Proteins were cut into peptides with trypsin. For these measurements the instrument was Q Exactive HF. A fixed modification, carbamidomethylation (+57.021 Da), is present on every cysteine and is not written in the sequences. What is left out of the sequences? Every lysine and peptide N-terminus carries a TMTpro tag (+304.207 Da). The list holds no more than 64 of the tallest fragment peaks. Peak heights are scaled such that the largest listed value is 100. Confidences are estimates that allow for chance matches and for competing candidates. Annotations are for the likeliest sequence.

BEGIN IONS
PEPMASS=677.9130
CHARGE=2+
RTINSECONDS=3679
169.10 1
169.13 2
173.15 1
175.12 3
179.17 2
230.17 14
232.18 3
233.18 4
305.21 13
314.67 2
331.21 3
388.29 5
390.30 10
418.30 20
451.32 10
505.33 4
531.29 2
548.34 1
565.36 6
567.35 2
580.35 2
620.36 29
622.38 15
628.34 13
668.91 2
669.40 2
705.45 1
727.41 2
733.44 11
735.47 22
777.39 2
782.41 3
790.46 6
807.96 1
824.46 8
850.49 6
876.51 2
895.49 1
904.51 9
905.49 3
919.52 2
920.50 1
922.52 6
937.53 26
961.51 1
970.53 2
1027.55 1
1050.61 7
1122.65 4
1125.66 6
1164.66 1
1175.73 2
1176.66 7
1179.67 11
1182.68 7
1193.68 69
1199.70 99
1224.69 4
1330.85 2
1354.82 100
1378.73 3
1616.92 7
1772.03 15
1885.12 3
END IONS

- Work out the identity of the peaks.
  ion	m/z
y(1) +K	451.32
y(2) +N	565.36
y(3) +G	622.38
y(4) +L	735.47
y(5) +D	850.49
y(6) +S	937.53
b(1) +I	418.30
b(2) +S	505.33
b(3) +D	620.36
b(4) +L	733.44
b(5) +G	790.46
b(6) +N	904.51
y(2)-NH3	548.34
y(6)-H2O	919.52
y(6)-NH3	920.50
a(1)	390.30
a(4)	705.45
a(6)	876.51
precursor-H2O^2	668.91
precursor-NH3^2	669.40
precursor	1354.82
cleaved tag	305.21

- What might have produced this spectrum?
  * ISDLGNK: 0.95
* LSDIGNK: 0.05

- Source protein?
  WD repeat domain 47 (Wdr47, G3V9M3), residues 338 to 344; the same sequence is also encoded elsewhere (other genes: 1).

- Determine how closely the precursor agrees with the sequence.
  The calculated m/z comes out at 677.9129, for an error of +0.1 ppm.